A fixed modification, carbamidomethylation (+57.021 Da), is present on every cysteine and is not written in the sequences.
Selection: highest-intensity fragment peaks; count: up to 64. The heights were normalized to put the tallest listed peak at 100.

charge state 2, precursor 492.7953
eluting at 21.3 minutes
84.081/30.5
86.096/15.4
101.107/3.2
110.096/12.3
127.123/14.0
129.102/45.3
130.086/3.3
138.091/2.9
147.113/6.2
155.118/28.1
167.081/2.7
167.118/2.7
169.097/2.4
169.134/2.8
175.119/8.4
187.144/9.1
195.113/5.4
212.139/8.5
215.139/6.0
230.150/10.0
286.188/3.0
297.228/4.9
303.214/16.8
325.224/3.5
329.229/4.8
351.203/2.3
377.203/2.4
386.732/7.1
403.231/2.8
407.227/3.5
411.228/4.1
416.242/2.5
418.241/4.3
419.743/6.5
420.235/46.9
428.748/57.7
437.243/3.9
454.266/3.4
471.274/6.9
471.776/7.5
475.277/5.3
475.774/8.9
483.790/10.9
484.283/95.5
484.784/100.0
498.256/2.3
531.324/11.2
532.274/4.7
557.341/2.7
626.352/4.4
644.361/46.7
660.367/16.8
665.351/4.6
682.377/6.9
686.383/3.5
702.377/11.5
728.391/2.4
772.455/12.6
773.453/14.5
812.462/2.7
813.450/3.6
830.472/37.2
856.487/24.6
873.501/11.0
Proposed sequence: [Delta:H(2)C(2)]-KGIEIDRK [highly likely]
PTMs: an acetaldehyde adduct on the N-terminus
Calculated monoisotopic mass: 983.5764 Da
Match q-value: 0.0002
Source protein: Large ribosomal subunit protein bL9 (rplI, A0A2D3LKJ2)
Protein's organism: Prevotella intermedia
Residues whose order the peaks leave open: none
Marked peaks: parent-NH3++ M+1 = 484.784, parent-NH3++ = 484.283, y1-H2O = 129.102, y7 = 830.472, K-NH3 immonium = 84.081, b1 = 155.118, y5 = 660.367, y2 = 303.214, L/I immonium = 86.096, y6 = 773.453, a1 = 127.123, y4 = 531.324, parent-H2O++ = 483.790, b2 = 212.139, b6 = 682.377, b7++ = 419.743, y1 = 147.113, b2-NH3 = 195.113, a3 = 297.228, b6-NH3 = 665.351, y3 = 418.241, b7-NH3++ = 411.228, b4-NH3 = 437.243, y7-NH3 = 813.450, y7-NH3++ = 407.227, b3 = 325.224, b4 = 454.266, y1-NH3 = 130.086, K immonium = 101.107, y2-NH3 = 286.188, y7-H2O = 812.462

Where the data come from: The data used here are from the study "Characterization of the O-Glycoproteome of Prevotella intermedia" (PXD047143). The analysed material came from Prevotella intermedia ATCC 25611 = DSM 20706. Recorded for this sample: strain: ATCC 25611. Digested with trypsin. Recorded on Orbitrap Fusion Lumos.